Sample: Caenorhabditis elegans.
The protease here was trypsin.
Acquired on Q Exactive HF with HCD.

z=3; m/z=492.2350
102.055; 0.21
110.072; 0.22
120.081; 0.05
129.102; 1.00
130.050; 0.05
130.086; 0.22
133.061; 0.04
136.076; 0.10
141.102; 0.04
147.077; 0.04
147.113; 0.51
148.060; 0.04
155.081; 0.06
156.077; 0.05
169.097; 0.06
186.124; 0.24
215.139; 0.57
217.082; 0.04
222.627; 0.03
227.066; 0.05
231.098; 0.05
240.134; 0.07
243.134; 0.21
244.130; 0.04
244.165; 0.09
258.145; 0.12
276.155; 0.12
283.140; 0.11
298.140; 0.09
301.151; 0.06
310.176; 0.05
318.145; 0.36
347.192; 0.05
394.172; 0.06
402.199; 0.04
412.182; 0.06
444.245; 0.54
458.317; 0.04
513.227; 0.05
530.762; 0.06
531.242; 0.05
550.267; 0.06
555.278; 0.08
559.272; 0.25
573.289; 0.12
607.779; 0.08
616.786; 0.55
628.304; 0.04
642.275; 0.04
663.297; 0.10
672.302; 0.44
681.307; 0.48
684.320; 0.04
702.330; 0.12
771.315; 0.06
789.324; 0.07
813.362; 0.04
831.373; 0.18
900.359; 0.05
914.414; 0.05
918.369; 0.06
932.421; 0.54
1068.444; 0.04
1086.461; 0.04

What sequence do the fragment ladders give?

The neutral mass is 1473.683 Da for the 3+ precursor at m/z 492.2350.

The y ladder begins at 19.018 (water plus a proton) and is read from the C-terminus:
y1 147.113: +128.095 = K
y2 276.155: +129.042 = E
y3 347.192: +71.037 = A
y4 444.245: +97.053 = P
y5 573.289: +129.044 = E
y6 702.330: +129.041 = E
y7 831.373: +129.043 = E
y8 932.421: +101.048 = T
Remainder from the last y ion to MH+: 542.27 = residues left unassigned

Sequence with mass gaps: {542.27}TEEEPAEK.

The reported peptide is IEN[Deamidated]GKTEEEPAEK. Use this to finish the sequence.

The gap of 542.27 is IEN[Deamidated]GK, calculated 542.270.
Whole peptide: calculated 1473.683 Da, measured 1473.683.

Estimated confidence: 0.99
Peaks accounted for: imm. E = 102.055, y1-H2O = 129.102, y1-NH3 = 130.086, internal PA-CO = 141.102, y1 = 147.113, internal PA = 169.097, internal GK = 186.124, a2 = 215.139, y4++ = 222.627, internal TE = 231.098, b2 = 243.134, y2-H2O = 258.145, y2 = 276.155, internal EPA = 298.140, internal N[Deamidated]GK = 301.151, y3 = 347.192, internal N[Deamidated]GKT = 402.199, y4 = 444.245, y9++ = 530.762, y10-H2O++ = 550.267, y5-H2O = 555.278, y10++ = 559.272, y5 = 573.289, y11-H2O++ = 607.779, y11++ = 616.786, y12-H2O++ = 672.302, y12++ = 681.307, y6-H2O = 684.320, y6 = 702.330, y7-H2O = 813.362, y7 = 831.373, y8-H2O = 914.414, y8 = 932.421